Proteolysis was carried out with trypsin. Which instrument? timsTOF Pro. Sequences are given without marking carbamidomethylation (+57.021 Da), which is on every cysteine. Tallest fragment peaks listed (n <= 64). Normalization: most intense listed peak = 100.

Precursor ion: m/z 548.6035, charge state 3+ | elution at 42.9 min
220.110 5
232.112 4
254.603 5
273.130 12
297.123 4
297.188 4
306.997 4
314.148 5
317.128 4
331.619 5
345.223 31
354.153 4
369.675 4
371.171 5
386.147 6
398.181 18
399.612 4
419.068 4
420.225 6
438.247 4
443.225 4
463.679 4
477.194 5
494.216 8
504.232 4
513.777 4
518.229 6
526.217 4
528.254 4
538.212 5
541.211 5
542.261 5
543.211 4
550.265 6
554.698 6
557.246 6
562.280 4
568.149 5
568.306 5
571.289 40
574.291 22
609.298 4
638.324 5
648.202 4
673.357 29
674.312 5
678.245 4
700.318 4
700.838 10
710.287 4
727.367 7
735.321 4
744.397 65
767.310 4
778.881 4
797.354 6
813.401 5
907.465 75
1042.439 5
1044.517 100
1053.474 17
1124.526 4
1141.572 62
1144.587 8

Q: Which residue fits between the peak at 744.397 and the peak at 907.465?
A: Observed 163.068, residue mass 163.063, matched to tyrosine (Y).

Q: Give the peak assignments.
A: {"y3+ +GIR": 345.223, "y5+ +ND": 574.291, "y6+ +V": 673.357, "y7+ +A": 744.397, "y8+ +Y": 907.465, "y9+ +H": 1044.517, "y10+ +P": 1141.572, "y10++": 571.289, "y12++ +CV": 700.838, "y14++ +GV": 778.881, "y4-NH3+": 443.225, "y7-NH3+": 727.367, "y10-H2O++": 562.280, "b4-H2O+": 386.147, "internal-GVC": 317.128, "internal-PHY": 398.181, "internal-CVPH": 494.216}

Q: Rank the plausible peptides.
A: SGVCVPHYAVNDGIR
Confidence: 0.99

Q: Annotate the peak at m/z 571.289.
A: m/z 571.289 is labelled y10++, which refers to the last 10 residues (PHYAVNDGIR), charge 2+.

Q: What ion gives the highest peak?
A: Ion: y9+. m/z: 1044.517. Corresponds to the last 9 residues (HYAVNDGIR), charge 1+.